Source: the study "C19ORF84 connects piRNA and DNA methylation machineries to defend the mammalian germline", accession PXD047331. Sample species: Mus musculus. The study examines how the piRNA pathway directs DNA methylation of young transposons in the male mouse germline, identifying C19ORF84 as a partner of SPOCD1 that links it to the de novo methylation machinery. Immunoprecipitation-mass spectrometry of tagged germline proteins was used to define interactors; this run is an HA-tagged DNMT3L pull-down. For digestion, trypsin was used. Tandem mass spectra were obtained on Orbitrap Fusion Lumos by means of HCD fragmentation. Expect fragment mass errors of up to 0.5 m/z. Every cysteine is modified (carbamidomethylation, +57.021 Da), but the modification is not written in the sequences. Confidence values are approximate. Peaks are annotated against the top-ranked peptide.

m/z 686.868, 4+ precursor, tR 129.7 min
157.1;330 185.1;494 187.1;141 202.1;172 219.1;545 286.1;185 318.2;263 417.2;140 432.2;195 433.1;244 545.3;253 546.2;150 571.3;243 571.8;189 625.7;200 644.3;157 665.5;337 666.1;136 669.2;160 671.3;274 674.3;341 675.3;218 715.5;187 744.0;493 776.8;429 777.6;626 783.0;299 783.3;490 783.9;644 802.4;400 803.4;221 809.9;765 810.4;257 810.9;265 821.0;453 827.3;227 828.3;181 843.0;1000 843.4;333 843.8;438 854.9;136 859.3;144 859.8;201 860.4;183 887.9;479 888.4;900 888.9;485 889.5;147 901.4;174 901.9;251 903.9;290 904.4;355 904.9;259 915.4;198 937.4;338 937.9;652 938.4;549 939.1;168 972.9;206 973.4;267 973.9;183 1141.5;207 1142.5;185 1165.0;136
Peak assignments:
432.2,y4
545.3,y5
674.3,y6
802.4,y7
915.4,y8
1141.5,y10
904.4,y16²⁺
972.9,y17²⁺
744.0,y20³⁺
1165.0,y21²⁺
776.8,y21³⁺
809.9,y22³⁺
843.0,y23³⁺
219.1,b2
318.2,b3
417.2,b4
938.4,b9
157.1,y1-H2O
286.1,y3-NH3
803.4,y7 13C
1142.5,y10 13C
Possible identities:
1) AM[Oxidation]VVVGDLHPLRDALPELQELEAGR: 0.99
Mods: oxidation on M2
Elemental formula: C119H198N34O38S
Calculated mass: 2743.4327 Da
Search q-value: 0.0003
Protein match: Ribosome biogenesis protein SLX9 homolog (Slx9, P58468)
Taxon: Mus musculus